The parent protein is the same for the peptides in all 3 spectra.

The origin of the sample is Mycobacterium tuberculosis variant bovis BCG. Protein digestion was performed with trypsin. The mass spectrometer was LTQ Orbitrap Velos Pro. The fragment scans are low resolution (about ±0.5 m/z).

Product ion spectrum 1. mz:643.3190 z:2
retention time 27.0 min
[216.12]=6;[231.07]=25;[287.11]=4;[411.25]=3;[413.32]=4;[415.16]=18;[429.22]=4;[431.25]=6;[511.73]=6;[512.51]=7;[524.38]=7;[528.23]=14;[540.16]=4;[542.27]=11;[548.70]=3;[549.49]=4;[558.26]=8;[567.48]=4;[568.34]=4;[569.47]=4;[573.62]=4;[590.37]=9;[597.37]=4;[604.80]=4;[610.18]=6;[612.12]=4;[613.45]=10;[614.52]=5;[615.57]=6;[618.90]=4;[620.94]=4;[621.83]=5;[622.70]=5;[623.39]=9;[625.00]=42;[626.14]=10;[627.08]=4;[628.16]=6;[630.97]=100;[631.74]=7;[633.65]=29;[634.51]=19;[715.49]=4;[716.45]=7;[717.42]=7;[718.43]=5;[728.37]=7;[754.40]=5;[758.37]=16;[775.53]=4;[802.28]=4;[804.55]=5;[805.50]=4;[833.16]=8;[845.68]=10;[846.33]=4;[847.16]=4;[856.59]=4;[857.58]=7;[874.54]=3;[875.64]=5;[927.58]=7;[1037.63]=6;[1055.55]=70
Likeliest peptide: VEAEVLSQAQPD
Match confidence: 0.99
Ions assigned:
[216.12]=6 none;[231.07]=25 y_2;[287.11]=4 none;[411.25]=3 b_4-18;[413.32]=4 none;[415.16]=18 none;[429.22]=4 b_4;[431.25]=6 none;[511.73]=6 none;[512.51]=7 none;[524.38]=7 none;[528.23]=14 b_5;[540.16]=4 none;[542.27]=11 none;[548.70]=3 none;[549.49]=4 none;[558.26]=8 y_5;[567.48]=4 none;[568.34]=4 none;[569.47]=4 none;[573.62]=4 none;[590.37]=9 none;[597.37]=4 none;[604.80]=4 none;[610.18]=6 none;[612.12]=4 none;[613.45]=10 a_6;[614.52]=5 none;[615.57]=6 none;[618.90]=4 none;[620.94]=4 none;[621.83]=5 none;[622.70]=5 none;[623.39]=9 b_6-18;[625.00]=42 none;[626.14]=10 none;[627.08]=4 none;[628.16]=6 none;[630.97]=100 none;[631.74]=7 none;[633.65]=29 none;[634.51]=19 none;[715.49]=4 none;[716.45]=7 none;[717.42]=7 none;[718.43]=5 none;[728.37]=7 b_7;[754.40]=5 none;[758.37]=16 y_7;[775.53]=4 none;[802.28]=4 none;[804.55]=5 none;[805.50]=4 none;[833.16]=8 none;[845.68]=10 none;[846.33]=4 none;[847.16]=4 none;[856.59]=4 b_8;[857.58]=7 none;[874.54]=3 none;[875.64]=5 none;[927.58]=7 b_9;[1037.63]=6 b_10-18;[1055.55]=70 b_10

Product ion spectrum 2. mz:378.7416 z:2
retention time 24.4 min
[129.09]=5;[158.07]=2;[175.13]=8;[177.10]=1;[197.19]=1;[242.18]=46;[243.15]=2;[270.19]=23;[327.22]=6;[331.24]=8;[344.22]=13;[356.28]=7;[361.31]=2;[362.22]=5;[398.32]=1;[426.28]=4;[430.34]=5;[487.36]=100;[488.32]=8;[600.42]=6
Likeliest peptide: (+57.02)-VIGVGVR
Match confidence: 0.85
Next best: something unlisted (0.15)
Ions assigned:
[129.09]=5 a_1;[158.07]=2 y_1-17;[175.13]=8 y_1;[177.10]=1 none;[197.19]=1 none;[242.18]=46 a_2;[243.15]=2 none;[270.19]=23 b_2;[327.22]=6 b_3;[331.24]=8 y_3;[344.22]=13 none;[356.28]=7 none;[361.31]=2 none;[362.22]=5 none;[398.32]=1 none;[426.28]=4 b_4;[430.34]=5 y_4;[487.36]=100 y_5;[488.32]=8 y_5+i;[600.42]=6 y_6

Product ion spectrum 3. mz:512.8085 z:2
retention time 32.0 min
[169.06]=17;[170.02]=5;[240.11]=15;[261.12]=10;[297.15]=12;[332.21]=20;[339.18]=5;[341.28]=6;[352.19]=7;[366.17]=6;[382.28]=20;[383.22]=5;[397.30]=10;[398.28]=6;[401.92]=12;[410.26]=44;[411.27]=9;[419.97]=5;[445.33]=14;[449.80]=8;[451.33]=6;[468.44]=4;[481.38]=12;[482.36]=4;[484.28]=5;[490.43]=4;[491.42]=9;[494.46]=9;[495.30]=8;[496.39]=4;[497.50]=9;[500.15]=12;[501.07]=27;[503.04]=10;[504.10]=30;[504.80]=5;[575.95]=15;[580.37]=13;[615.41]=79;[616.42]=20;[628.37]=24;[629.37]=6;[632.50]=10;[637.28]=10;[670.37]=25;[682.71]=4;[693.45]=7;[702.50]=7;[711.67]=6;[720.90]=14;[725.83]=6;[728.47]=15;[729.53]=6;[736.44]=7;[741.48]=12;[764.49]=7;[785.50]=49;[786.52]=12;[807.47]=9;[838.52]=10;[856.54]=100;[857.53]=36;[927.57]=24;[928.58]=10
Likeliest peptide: PAAGLVAIAGGK
Match confidence: 0.99
Ions assigned:
[169.06]=17 b_2;[170.02]=5 none;[240.11]=15 b_3;[261.12]=10 y_3;[297.15]=12 b_4;[332.21]=20 y_4;[339.18]=5 none;[341.28]=6 none;[352.19]=7 none;[366.17]=6 none;[382.28]=20 a_5;[383.22]=5 none;[397.30]=10 none;[398.28]=6 none;[401.92]=12 none;[410.26]=44 b_5;[411.27]=9 b_5+i;[419.97]=5 none;[445.33]=14 y_5;[449.80]=8 none;[451.33]=6 none;[468.44]=4 none;[481.38]=12 none;[482.36]=4 none;[484.28]=5 none;[490.43]=4 none;[491.42]=9 none;[494.46]=9 none;[495.30]=8 none;[496.39]=4 none;[497.50]=9 none;[500.15]=12 none;[501.07]=27 none;[503.04]=10 none;[504.10]=30 parent-18^2;[504.80]=5 none;[575.95]=15 none;[580.37]=13 b_7;[615.41]=79 y_7;[616.42]=20 y_7+i;[628.37]=24 none;[629.37]=6 none;[632.50]=10 none;[637.28]=10 none;[670.37]=25 none;[682.71]=4 none;[693.45]=7 b_8;[702.50]=7 none;[711.67]=6 none;[720.90]=14 none;[725.83]=6 none;[728.47]=15 y_8;[729.53]=6 y_8+i;[736.44]=7 a_9;[741.48]=12 none;[764.49]=7 b_9;[785.50]=49 y_9;[786.52]=12 y_9+i;[807.47]=9 none;[838.52]=10 none;[856.54]=100 y_10;[857.53]=36 y_10+i;[927.57]=24 y_11;[928.58]=10 y_11+i

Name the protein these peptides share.
Glycerol-3-phosphate dehydrogenase 2 (glpD2, P9WN79).

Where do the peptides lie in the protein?
VIGVGVR (220-226), PAAGLVAIAGGK (376-387), VEAEVLSQAQPD (549-560).

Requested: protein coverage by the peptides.
Sequence coverage: 31/585 residues, 5%.